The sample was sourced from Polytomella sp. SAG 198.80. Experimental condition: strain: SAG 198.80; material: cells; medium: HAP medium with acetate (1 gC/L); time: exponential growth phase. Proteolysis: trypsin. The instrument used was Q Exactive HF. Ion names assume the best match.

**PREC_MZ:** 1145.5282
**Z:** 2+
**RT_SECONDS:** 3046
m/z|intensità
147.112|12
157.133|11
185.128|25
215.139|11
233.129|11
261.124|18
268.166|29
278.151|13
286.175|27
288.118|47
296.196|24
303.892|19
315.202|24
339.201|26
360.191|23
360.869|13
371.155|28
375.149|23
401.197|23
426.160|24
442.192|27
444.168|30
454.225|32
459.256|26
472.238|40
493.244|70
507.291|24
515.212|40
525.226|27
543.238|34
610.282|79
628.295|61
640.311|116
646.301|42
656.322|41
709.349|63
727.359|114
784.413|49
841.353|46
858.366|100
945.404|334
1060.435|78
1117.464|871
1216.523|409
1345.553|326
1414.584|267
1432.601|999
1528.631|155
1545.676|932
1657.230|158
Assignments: y1 +K (147.112) | y2 +M (278.151) | y4 +NT (493.244) | y5 +F (640.311) | y6 +W(+31.99) (858.366) | y7 +S (945.404) | y8 +D (1060.435) | y9 +G (1117.464) | y10 +V (1216.523) | y11 +E (1345.553) | y12 +S (1432.601) | y13 +I (1545.676) | b2 +AL (185.128) | b3 +T (286.175) | b5 +AD (472.238) | b7 +SS (646.301) | y2-NH3 (261.124) | y6-NH3 (841.353) | y12-H2O (1414.584) | y13-NH3 (1528.631) | b3-H2O (268.166) | b4-H2O (339.201) | b5-H2O (454.225) | b7-H2O (628.295) | b8-H2O (727.359) | a2 (157.133) | internal LT (215.139) | internal TAD (288.118) | internal TADS (375.149)
Likeliest peptide: ALTADSSVISEVGDSW(+31.99)FNTMK
ID confidence: 90%
Monoisotopic mass: 2289.0471 Da
Precursor mass error: -2.3 ppm
Share of listed intensity explained: 87%
Bonds covered: 16 of 20
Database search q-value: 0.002
Observed mass: 2289.042 Da